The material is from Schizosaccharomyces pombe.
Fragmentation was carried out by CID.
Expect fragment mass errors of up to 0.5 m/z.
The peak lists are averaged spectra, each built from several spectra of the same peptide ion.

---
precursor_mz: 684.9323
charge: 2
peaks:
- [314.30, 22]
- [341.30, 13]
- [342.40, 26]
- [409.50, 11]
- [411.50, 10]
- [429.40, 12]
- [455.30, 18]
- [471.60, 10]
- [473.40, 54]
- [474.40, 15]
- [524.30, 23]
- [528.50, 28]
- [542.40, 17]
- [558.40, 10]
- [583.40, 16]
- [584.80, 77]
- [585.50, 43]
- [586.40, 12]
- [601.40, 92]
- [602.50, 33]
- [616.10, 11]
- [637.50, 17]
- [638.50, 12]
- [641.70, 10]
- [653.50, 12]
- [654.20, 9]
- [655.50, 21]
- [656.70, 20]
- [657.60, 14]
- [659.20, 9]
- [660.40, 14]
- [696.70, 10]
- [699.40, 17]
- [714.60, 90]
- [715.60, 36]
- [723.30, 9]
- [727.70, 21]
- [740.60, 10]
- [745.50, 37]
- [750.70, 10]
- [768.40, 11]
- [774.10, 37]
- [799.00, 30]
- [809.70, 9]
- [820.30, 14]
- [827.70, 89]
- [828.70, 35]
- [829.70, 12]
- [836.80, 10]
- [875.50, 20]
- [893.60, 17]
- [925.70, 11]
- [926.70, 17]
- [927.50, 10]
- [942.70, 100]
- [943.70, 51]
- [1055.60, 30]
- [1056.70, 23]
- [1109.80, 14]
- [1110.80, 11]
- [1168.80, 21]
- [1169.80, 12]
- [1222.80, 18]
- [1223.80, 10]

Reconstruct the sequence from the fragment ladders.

The neutral mass is 1367.850 Da for the 2+ precursor at m/z 684.9323.

From the C-terminus, the y series, with water plus one proton (19.018) as its origin:
y 473.40: +454.38 = an unresolved gap
y 601.40: +128.00 = K/Q
y 714.60: +113.20 = L/I
y 827.70: +113.10 = L/I
y 942.70: +115.00 = D
y 1055.60: +112.90 = L/I
y 1168.80: +113.20 = L/I
Remainder from the last y ion to MH+: 200.06 = a gap that could be A + E, or C + P, or L/I + S, or T + V

b series, read from the N-terminus, beginning at a proton (1.007):
b 314.30: +313.29 = an unresolved gap
b 542.40: +228.10 = a gap that could be D + L/I, or E + V, or M + P, or N + N
b 655.50: +113.10 = L/I
b 1109.80: +454.30 = an unresolved gap
b 1222.80: +113.00 = L/I
End of the b ladder to MH+ - H2O: 128.05 = K/Q

Across the two ladders, b 1109.80 to the complement of y 473.40: 213.34 = a gap that could be G + R, or N + V

Result: {200.06}LLDLL(K/Q){213.34}L(K/Q), incomplete where a mass is shown. L = Leu or Ile.

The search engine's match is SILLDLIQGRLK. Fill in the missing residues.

200.06 Da is SI, whose residues add up to 200.116.
213.34 Da is GR, whose residues add up to 213.123.
Calculated mass 1367.850 Da; observed 1367.850 Da.

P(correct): 99%
Explained peaks: b3 at 314.30, y4-H2O at 455.30, y4 at 473.40, y4 M+1 at 474.40, b5-H2O at 524.30, y9++ at 528.50, b5 at 542.40, y5-H2O at 583.40, y5 at 601.40, y5 M+1 at 602.50, b6-H2O at 637.50, y11++ at 641.70, b6 at 655.50, y6 at 714.60, y6 M+1 at 715.60, a7 at 740.60, y7 at 827.70, y7 M+1 at 828.70, a9 or y8-NH3 at 925.70, y8 at 942.70, y8 M+1 at 943.70, y9 at 1055.60, y9 M+1 at 1056.70, b10 at 1109.80, b10 M+1 at 1110.80, y10 at 1168.80, y10 M+1 at 1169.80, b11 at 1222.80, b11 M+1 at 1223.80